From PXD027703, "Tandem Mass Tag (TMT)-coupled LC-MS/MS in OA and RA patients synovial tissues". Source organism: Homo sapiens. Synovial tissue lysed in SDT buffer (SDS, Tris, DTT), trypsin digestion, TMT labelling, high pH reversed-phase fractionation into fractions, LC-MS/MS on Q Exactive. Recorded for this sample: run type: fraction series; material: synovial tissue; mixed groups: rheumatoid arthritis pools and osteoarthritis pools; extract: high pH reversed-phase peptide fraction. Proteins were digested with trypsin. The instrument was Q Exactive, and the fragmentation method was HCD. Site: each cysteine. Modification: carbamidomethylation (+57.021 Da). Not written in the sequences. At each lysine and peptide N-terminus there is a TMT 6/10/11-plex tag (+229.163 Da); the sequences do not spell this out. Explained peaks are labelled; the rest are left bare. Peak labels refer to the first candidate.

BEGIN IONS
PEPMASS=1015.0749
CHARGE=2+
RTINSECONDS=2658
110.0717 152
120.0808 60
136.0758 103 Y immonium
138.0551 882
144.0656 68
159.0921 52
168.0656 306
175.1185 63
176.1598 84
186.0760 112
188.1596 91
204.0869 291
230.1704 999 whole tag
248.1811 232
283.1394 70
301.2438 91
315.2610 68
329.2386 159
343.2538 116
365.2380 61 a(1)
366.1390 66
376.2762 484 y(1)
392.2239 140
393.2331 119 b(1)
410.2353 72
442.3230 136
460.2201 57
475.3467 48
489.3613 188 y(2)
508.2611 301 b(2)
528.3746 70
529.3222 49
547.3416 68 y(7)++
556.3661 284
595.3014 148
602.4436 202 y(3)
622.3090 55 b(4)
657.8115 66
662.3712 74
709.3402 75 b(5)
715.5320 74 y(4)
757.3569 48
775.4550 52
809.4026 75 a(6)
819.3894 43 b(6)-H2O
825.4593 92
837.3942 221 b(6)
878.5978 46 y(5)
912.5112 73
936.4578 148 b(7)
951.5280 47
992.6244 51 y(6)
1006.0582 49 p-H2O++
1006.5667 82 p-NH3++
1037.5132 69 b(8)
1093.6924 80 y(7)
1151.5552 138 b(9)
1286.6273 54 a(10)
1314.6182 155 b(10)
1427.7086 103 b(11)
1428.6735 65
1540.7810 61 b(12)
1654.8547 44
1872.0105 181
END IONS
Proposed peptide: YDGGSQVTNYILLK
Confidence: 0.99
Other possibilities: none in contention
Molecular formula: C87[13C]8H151N19[15N]2O27
Calculated mass: 2028.1297 Da
Explained intensity: 47%
Cleavages seen: 12 of 13
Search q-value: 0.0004
From protein: Titin (TTN, Q8WZ42)
Position in protein: 27523-27536
Species: Homo sapiens